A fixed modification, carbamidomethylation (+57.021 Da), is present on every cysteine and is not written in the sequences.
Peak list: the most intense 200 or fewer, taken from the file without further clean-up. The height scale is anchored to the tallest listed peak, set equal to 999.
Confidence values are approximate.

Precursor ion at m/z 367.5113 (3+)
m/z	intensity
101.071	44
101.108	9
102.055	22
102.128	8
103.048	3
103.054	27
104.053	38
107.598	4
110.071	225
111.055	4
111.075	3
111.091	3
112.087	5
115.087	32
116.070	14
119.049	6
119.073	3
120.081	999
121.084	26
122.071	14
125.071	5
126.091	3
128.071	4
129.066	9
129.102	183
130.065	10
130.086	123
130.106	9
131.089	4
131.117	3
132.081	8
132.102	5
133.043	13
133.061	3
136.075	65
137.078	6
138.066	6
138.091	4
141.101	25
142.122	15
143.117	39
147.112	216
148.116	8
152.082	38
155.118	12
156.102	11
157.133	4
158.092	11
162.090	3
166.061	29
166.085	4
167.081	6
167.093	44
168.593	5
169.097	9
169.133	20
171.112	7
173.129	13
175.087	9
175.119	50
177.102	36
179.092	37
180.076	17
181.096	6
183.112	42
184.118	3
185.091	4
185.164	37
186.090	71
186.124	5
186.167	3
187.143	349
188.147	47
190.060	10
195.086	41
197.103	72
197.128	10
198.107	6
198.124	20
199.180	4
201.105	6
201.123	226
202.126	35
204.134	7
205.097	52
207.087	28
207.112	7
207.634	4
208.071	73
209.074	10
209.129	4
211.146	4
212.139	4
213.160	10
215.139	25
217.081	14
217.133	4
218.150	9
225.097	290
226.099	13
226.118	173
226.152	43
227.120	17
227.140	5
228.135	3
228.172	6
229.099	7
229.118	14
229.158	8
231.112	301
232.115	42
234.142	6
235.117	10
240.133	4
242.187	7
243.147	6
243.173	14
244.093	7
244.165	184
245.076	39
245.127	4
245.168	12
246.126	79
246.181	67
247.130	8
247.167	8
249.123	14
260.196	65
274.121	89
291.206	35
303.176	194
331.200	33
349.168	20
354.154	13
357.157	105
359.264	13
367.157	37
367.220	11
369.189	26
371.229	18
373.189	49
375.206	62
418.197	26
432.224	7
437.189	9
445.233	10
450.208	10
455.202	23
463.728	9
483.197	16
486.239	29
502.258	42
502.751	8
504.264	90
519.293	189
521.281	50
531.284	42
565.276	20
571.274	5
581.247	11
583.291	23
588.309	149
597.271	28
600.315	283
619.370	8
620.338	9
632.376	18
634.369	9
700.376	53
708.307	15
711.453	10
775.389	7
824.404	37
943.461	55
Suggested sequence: EFSHPQMPK - 0.99
Elemental formula: C49H73N13O14S; Calculated monoisotopic mass: 1099.5121 Da; Precursor error: +0.0 ppm; Backbone bonds with an ion: 7 of 8; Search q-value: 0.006; From protein: T-complex protein 1 subunit epsilon (DASC09_047060, A0AAV5QS21); Protein positions: 261-269; Order not fixed by the main ion series: P5-Q6
Peaks accounted for: [(101.071, "Q immonium"), (101.108, "K immonium"), (102.055, "a1"), (104.053, "M immonium"), (110.071, "H immonium"), (111.075, "H immonium M+1"), (120.081, "F immonium"), (121.084, "F immonium M+1"), (129.102, "y1-18"), (130.086, "y1-17"), (130.106, "y1-18 M+1"), (131.089, "y1-17 M+1"), (147.112, "y1"), (148.116, "y1 M+1"), (226.152, "y2-18"), (227.140, "y2-17"), (244.165, "y2"), (245.168, "y2 M+1"), (249.123, "a2"), (357.157, "PQM internal"), (369.189, "y6^2+"), (375.206, "y3"), (450.208, "SHPQ internal"), (483.197, "b4-18"), (486.239, "y8^2+"), (583.291, "y5-17"), (600.315, "y5"), (708.307, "b6-18"), (824.404, "y7")]

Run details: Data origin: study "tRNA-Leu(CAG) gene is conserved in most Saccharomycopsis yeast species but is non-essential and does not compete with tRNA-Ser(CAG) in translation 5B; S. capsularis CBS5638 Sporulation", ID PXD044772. organism=Saccharomycopsis capsularis. Experimental condition: strain: CBS5638; material: cells; treatment: sporulation; time: 24 days; medium: YM agar. Proteolysis was carried out with trypsin. Spectrometer: Q Exactive. Fragments with a clear isotope pattern were recalculated as singly charged ions.